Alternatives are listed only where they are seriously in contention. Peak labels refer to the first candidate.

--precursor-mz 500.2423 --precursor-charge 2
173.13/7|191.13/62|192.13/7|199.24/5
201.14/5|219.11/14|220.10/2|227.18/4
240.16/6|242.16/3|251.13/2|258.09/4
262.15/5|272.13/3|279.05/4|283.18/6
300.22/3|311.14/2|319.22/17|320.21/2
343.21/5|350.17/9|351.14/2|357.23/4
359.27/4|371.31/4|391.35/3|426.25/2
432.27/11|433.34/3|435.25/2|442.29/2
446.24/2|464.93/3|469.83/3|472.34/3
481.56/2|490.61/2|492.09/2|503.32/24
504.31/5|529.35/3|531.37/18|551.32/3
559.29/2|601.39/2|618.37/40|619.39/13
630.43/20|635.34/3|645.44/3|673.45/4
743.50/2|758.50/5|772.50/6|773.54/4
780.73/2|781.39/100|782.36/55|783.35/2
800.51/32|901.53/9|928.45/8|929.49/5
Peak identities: y2+ = 262.15, y3+ = 319.22, y4+ = 432.27, y5+ = 503.32, y6+ = 618.37, y7+ = 781.39, y8+ = 928.45, b2+ = 219.11, y6-NH3+ = 601.39, b2-H2O+ = 201.14, a2+ = 191.13, y4+ M+1 = 433.34, y5+ M+1 = 504.31, y6+ M+1 = 619.39, y7+ M+1 = 782.36, y8+ M+1 = 929.49
Proposed peptide: AFYDALGDK
Conf.: 0.99
Modified residues: none | Calculated monoisotopic mass: 998.4709 Da | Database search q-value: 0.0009 | Order taken from the database: D8-K9

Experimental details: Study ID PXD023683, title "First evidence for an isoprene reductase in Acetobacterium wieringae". Sample conditions: organism: enrichment culture (Acetobacterium wieringae and Comamonas sp.); material: cells; medium: H2/bicarbonate minimal medium; treatment: isoprene; time: 10 days. The protease here was trypsin. Tandem mass spectra were obtained on Orbitrap Fusion Lumos by means of HCD fragmentation. Fragment masses are of low resolution, good to about 0.5 m/z.